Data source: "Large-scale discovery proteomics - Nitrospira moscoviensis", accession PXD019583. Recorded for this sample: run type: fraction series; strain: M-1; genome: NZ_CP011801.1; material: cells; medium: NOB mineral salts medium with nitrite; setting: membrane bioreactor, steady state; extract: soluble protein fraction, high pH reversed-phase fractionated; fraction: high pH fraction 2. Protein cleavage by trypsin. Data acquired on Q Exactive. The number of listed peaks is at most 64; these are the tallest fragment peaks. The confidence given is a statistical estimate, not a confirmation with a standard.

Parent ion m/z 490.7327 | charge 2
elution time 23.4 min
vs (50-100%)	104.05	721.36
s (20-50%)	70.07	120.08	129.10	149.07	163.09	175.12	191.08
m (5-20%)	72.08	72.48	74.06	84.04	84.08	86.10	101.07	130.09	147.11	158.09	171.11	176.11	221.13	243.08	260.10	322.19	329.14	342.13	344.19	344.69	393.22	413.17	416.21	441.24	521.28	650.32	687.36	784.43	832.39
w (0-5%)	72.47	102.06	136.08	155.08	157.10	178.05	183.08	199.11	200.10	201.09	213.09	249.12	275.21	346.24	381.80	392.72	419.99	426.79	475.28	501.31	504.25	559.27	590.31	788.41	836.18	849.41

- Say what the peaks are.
  104.05 M immonium, 721.36 y6, 120.08 F immonium, 175.12 y1, 260.10 b2, 832.39 y7-NH3, 243.08 b2-NH3, 650.32 y5, 521.28 y4, 416.21 y7-H2O 2+, 101.07 Q immonium, 393.22 y3, 84.04 E-H2O immonium, 329.14 internal QAE, 158.09 y1-NH3, 322.19 y2, 102.06 E immonium, 200.10 internal QA, 504.25 y4-NH3, 183.08 internal AE-H2O, 201.09 internal AE

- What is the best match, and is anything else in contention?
  MQAEQAFR
Estimated probability: 0.99
Also possible: none